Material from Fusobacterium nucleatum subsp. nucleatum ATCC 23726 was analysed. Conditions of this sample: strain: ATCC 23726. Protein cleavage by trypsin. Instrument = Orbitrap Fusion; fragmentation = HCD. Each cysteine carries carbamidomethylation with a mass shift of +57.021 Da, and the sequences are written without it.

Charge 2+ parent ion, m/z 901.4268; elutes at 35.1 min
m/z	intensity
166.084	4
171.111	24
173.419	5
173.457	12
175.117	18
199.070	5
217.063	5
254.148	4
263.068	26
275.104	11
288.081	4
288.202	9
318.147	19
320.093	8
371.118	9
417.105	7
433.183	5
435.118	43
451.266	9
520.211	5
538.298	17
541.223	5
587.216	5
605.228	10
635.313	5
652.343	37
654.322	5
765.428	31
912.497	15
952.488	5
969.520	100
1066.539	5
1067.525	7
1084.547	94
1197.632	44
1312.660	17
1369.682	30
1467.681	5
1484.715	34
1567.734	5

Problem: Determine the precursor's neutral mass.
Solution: 1800.839 Da, which is the difference m/z − 1.00728 multiplied by 2.

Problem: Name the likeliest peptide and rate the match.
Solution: AVM(+15.99)DGDIDGFINSYLR - 99%

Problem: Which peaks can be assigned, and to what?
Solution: y8 at 969.520, y9 at 1084.547, y10 at 1197.632, internal M(+15.99)DGD at 435.118, y5 at 652.343, y13 at 1484.715, y6 at 765.428, y12 at 1369.682, internal M(+15.99)D at 263.068, b2 at 171.111, b3 at 318.147, y1 at 175.117, y11 at 1312.660, y4 at 538.298, y7 at 912.497, b6 at 605.228, y3 at 451.266, y2 at 288.202, internal M(+15.99)DG at 320.093, y9-NH3 at 1067.525, b4 at 433.183, y5-NH3 at 635.313, b6-H2O at 587.216, y8-NH3 at 952.488, y9-H2O at 1066.539, y13-NH3 at 1467.681, internal DGD at 288.081

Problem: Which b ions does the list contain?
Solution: b2, b3, b4 and b6.